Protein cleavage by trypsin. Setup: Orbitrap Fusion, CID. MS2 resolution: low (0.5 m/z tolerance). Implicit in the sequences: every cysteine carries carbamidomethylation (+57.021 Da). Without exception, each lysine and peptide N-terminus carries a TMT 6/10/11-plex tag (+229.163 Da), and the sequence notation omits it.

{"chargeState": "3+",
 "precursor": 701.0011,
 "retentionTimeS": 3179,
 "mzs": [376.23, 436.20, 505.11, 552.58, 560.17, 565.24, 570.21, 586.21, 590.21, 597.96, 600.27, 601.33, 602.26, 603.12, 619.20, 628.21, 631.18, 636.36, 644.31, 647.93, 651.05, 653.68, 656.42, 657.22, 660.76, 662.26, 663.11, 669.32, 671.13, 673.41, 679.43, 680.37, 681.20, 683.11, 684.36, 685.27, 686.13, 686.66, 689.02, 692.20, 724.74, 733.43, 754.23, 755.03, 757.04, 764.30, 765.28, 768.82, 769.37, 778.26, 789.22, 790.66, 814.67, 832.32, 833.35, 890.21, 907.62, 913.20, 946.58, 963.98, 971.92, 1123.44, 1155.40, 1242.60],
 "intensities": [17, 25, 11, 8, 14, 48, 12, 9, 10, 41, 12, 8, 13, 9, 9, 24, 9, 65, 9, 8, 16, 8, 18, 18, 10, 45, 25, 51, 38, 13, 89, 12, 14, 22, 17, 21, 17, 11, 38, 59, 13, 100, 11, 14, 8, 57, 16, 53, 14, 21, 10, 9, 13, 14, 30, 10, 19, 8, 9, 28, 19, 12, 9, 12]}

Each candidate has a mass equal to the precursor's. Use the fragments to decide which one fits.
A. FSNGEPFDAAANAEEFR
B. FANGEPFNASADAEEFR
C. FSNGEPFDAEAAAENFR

Choose C, FSNGEPFDAEAAAENFR. Matched b and y ions stand at 7 for A, 2 for B and 9 for C.

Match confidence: 0.99
Annotation: y(3) 436.20, y(4) 565.24, b(9)++ 597.96, y(5) 636.36, b(10)++ 662.26, y(12)++ 669.32, b(11)-H2O++ 689.02, b(12)++ 733.43, b(5) 764.30, b(5) isotope 765.28, b(13)++ 768.82, y(7) 778.26, b(14)++ or a(6) 833.35, b(16)++ 963.98, b(8) 1123.44